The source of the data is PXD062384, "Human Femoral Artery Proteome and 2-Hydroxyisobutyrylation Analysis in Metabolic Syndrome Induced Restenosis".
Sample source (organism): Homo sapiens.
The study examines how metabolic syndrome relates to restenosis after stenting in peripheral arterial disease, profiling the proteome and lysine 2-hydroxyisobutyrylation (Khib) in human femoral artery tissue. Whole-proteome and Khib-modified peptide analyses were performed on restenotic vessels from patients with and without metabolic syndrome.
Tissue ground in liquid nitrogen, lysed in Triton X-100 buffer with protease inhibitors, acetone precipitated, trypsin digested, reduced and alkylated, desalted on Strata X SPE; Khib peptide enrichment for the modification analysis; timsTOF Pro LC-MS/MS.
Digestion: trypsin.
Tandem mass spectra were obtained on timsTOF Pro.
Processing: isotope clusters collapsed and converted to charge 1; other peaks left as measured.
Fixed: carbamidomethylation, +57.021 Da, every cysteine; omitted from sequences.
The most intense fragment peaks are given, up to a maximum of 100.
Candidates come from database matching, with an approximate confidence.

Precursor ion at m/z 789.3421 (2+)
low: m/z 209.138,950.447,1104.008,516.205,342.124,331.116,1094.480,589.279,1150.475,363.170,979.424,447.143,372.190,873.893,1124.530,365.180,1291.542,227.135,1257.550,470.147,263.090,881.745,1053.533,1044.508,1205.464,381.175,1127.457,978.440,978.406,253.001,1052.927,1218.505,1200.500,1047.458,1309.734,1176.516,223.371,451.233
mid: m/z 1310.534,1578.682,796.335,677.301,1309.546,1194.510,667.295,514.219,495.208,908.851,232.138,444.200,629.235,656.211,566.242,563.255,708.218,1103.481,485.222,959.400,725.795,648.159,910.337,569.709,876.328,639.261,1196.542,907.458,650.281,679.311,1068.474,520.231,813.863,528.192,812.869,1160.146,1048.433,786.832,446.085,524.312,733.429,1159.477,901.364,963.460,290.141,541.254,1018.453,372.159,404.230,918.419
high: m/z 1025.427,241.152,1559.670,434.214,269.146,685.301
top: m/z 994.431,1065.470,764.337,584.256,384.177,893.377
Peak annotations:
y2: 232.138
y4: 434.214
y5: 563.255
y6: 677.301
y7: 764.337
y8: 893.377
y9: 994.431
y10: 1065.470
y11: 1194.510
y12: 1309.546
b2: 269.146
b3: 384.177
b5: 584.256
b6: 685.301
b8: 901.364
y10-H2O: 1047.458
y10-NH3: 1048.433
y11-H2O: 1176.516
y12-H2O: 1291.542
b4-H2O: 495.208
b5-H2O: 566.242
b6-H2O: 667.295
b7-H2O: 796.335
b10-NH3: 1127.457
a2: 241.152
Proposed sequence: (+26)-ELDEATESNEAMGR (90%)
Mods: an acetaldehyde adduct on the N-terminus
Calculated mass: 1576.6675 Da
Backbone bonds with an ion: 10 of 13
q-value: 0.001
Protein: Myosin-11 (MYH11, P35749)
Precursor neutral mass: 1576.670 Da
Residues whose order the peaks leave open: E1-L2, A11-M12, G13-R14